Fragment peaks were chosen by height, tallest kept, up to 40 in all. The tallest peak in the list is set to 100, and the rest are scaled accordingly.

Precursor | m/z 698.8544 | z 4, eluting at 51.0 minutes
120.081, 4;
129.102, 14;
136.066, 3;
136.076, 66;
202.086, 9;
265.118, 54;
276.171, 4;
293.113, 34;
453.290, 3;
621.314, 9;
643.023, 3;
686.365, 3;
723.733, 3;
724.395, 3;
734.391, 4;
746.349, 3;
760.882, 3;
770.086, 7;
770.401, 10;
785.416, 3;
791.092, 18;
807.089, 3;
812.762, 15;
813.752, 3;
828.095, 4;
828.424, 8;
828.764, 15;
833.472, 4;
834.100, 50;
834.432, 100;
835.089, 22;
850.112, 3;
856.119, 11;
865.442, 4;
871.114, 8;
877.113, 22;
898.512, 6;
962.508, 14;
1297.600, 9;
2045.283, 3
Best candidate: YEESDLERGYTVFKIEVLM(+15.99)NGRK
Assignment confidence: 90%
Runners-up: none
Modified residues: oxidation on M19; Formula: C123H194N32O40S; Precursor mass error: +1.2 ppm; Share of listed intensity explained: 73%; Protein's organism: Homo sapiens; Residues whose order the peaks leave open: S4-D5, L6-E7, R8-I15, M19-K23
Fragment assignments:
120.081, 4 imm F;
129.102, 14 y1-H2O+;
136.066, 3 ?;
136.076, 66 imm Y;
202.086, 9 ?;
265.118, 54 a2+;
276.171, 4 int FK;
293.113, 34 b2+;
453.290, 3 ?;
621.314, 9 y5+;
643.023, 3 y16+++;
686.365, 3 ?;
723.733, 3 y18+++;
724.395, 3 ?;
734.391, 4 y6+;
746.349, 3 ?;
760.882, 3 ?;
770.086, 7 ?;
770.401, 10 ?;
785.416, 3 ?;
791.092, 18 y20+++;
807.089, 3 ?;
812.762, 15 ?;
813.752, 3 ?;
828.095, 4 ?;
828.424, 8 ?;
828.764, 15 ?;
833.472, 4 y7+;
834.100, 50 y21+++;
834.432, 100 y21+++ isotope;
835.089, 22 ?;
850.112, 3 ?;
856.119, 11 ?;
865.442, 4 ?;
871.114, 8 ?;
877.113, 22 y22+++;
898.512, 6 y8-CH4SO+;
962.508, 14 y8+;
1297.600, 9 ?;
2045.283, 3 ?

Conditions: Derived from Homo sapiens. Proteolytic enzyme: trypsin. Ions fragmented via HCD.